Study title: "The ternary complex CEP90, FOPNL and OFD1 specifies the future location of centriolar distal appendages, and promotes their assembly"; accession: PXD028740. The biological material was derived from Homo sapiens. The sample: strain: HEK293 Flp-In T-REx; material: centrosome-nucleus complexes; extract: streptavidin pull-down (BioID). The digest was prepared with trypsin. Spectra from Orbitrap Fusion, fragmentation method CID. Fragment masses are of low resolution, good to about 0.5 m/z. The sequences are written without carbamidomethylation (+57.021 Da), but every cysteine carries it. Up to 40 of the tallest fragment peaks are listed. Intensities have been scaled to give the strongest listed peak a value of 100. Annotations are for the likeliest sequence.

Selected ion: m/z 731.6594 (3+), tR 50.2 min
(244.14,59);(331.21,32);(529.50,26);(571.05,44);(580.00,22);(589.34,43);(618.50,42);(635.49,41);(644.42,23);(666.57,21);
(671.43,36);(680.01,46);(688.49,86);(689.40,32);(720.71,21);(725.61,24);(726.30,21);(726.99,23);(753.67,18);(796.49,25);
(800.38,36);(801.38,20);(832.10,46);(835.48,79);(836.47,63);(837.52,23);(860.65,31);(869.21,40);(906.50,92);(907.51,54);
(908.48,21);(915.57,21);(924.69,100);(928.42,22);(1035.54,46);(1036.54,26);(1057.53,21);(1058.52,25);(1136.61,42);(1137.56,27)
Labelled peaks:
mz,ion
906.50,y(8)
688.49,y(6)
835.48,y(7)
907.51,y(8) M+1
1035.54,y(9)
680.01,b(12)^2+
589.34,y(5)
1136.61,y(10)
635.49,b(11)-H2O^2+
671.43,b(6)
800.38,b(7)
331.21,y(3)
689.40,y(6) M+1
1137.56,y(10) M+1
1036.54,y(9) M+1
529.50,b(9)^2+
725.61,precursor-H2O^3+
644.42,b(11)^2+
580.00,b(10)^2+
928.42,b(8)
1057.53,b(9)
801.38,b(7) M+1
753.67,b(13)^2+ or y(13)-NH3^2+
Rank 1: LHGM[Oxidation]SEEQETEAFVEEPSK 95%
Precursor mass error: -0.7 ppm; Bonds covered: 10 of 18; Protein: U2 snRNP-associated SURP motif-containing protein (U2SURP, O15042); Residues: 512-530; Organism: Homo sapiens; Measured neutral mass: 2191.956 Da; Specificity: one end was not made by the enzyme; Order not fixed by the main ion series: L1-E6, P17-K19